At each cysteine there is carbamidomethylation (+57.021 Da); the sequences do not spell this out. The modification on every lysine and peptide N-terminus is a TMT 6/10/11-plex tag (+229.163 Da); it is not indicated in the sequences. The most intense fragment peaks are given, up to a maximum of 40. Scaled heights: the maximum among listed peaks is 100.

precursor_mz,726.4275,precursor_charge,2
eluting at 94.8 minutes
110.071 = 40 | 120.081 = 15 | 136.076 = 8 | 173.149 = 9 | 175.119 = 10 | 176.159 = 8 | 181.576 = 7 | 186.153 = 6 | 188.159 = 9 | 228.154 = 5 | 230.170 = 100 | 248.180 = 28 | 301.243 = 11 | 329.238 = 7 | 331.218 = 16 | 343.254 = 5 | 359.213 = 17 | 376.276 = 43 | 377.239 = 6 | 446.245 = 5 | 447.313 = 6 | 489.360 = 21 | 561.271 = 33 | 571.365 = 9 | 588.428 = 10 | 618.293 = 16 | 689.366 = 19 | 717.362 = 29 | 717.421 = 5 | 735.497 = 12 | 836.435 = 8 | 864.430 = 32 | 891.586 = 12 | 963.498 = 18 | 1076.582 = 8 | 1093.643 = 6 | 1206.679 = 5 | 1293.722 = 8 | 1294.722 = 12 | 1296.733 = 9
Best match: ESDGVFVLK - 99%
Formula: C61[13C]8H112N12[15N]2O19; Error: -2.3 ppm; Matched intensity: 67%; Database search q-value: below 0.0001; Protein match: Immunoglobulin superfamily member 3 (Igsf3, Q6ZQA6); Precursor neutral mass: 1450.840 Da; Stretches of unproven order: none
Ion assignments:
ion	m/z
imm. F	120.08
intact tag	230.17
a1	331.22
b1	359.21
y1	376.28
b2	446.25
y2	489.36
b3	561.27
y3	588.43
b4	618.29
a5	689.37
b5	717.36
precursor-H2O^2+	717.42
y4	735.50
a6	836.44
b6	864.43
y6	891.59
b7	963.50
b8	1076.58
y8	1093.64

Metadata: The sample derives from Mus musculus. Sample details: strain: C57BL/6J background; material: hippocampus; time: postnatal day 20; extract: total proteome (phospho-enrichment flow-through), high-pH reversed-phase fraction; tmt mix: 5 control and 5 Ndr1/2 double knockout hippocampi; fraction: high-pH fraction 4. The peptides come from proteins digested with trypsin. Fragmentation was carried out by HCD, with Orbitrap Eclipse as the instrument.